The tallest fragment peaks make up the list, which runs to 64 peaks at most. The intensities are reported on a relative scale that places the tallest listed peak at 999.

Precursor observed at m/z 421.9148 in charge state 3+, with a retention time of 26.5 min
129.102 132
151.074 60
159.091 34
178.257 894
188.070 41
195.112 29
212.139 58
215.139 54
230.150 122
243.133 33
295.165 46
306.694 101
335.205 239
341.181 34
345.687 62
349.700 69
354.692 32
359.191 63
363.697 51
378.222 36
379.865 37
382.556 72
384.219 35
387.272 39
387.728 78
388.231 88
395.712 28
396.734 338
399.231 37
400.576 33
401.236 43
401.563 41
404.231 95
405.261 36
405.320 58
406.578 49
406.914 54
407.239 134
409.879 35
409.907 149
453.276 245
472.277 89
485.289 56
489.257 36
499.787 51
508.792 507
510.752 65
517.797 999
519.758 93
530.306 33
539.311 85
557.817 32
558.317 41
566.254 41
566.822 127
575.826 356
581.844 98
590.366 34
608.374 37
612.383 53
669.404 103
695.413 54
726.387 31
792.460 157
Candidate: TKELPSGKKYL
How sure: very high, 99%
Chemical formula: C58H98N14O17; Calculated monoisotopic mass: 1262.7234 Da; Error: -0.7 ppm; Bonds covered: 8 of 10; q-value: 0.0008; Protein match: Peroxiredoxin-6 (PRDX6, P30041); Residues: 208-218; Organism: Homo sapiens
Annotated peaks:
129.102 132 none
151.074 60 none
159.091 34 none
178.257 894 none
188.070 41 none
195.112 29 none
212.139 58 b2-H2O+
215.139 54 EL-CO internal
230.150 122 b2+
243.133 33 EL internal
295.165 46 y2+
306.694 101 none
335.205 239 none
341.181 34 b3-H2O+
345.687 62 none
349.700 69 none
354.692 32 none
359.191 63 b3+
363.697 51 none
378.222 36 none
379.865 37 none
382.556 72 none
384.219 35 none
387.272 39 none
387.728 78 y7-H2O++
388.231 88 y10+++
395.712 28 none
396.734 338 y7++
399.231 37 none
400.576 33 none
401.236 43 none
401.563 41 none
404.231 95 none
405.261 36 none
405.320 58 none
406.578 49 none
406.914 54 none
407.239 134 none
409.879 35 none
409.907 149 none
453.276 245 y8++
472.277 89 b4+
485.289 56 b9++
489.257 36 none
499.787 51 none
508.792 507 y9-H2O++
510.752 65 none
517.797 999 y9++
519.758 93 none
530.306 33 none
539.311 85 none
557.817 32 b10-H2O++
558.317 41 b10-H2O++ iso1
566.254 41 none
566.822 127 b10++
575.826 356 none
581.844 98 y10++
590.366 34 none
608.374 37 y5+
612.383 53 none
669.404 103 none
695.413 54 y6+
726.387 31 none
792.460 157 y7+

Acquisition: Origin (species): Homo sapiens. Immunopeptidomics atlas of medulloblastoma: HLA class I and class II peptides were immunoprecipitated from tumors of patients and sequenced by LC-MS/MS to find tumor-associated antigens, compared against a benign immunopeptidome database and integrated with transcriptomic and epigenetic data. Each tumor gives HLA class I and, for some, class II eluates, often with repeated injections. The sample: material: brain tumor tissue; clinical group: medulloblastoma; extract: HLA class I immunoprecipitation (W6/32). The samples were not digested with a protease. MS2 spectra: CID, acquired on Orbitrap Fusion Lumos.